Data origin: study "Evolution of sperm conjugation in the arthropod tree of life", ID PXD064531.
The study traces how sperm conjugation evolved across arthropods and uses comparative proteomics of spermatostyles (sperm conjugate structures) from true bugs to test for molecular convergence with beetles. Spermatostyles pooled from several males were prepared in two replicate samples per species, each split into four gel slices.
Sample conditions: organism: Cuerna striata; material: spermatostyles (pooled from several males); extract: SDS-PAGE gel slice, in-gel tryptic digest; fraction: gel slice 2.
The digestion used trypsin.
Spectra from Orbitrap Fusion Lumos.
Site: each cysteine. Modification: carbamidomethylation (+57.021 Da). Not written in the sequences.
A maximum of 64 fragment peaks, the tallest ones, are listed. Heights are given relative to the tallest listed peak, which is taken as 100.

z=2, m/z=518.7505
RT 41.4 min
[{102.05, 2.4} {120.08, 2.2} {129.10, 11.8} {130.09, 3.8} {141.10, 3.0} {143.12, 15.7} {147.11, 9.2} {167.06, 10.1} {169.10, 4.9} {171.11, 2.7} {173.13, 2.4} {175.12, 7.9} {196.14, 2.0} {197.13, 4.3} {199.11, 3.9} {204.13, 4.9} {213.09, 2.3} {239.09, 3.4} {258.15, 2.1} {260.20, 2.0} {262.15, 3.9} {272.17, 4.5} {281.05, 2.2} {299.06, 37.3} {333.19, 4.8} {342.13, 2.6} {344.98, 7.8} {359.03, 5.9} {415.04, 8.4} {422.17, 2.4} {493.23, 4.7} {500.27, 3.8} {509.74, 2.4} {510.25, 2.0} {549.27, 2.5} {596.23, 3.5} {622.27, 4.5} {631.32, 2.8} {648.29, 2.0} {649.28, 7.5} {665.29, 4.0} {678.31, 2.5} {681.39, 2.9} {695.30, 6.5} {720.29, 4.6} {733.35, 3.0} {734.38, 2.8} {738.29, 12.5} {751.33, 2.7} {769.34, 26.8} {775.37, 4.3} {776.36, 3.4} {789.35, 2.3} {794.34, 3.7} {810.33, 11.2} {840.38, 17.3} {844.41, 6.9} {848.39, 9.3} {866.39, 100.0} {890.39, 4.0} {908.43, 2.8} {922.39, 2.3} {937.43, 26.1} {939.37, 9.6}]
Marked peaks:
102.05,imm. E
120.08,imm. F
129.10,y1-H2O+
130.09,y1-NH3+
147.11,y1+
197.13,b2+
204.13,y2+
493.23,y5+
509.74,parent-H2O++
622.27,y6+
751.33,y7-H2O+
769.34,y7+
840.38,y8+
890.39,b9+
937.43,y9+
Candidates, best first:
#1 VPAFESSDGK, probability 99%
Modified residues: none | Precursor error: -0.8 ppm | Matched intensity: 26% | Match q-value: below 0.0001 | Protein: Elongation factor 1-gamma (g.16936, A0A1B6GUQ3)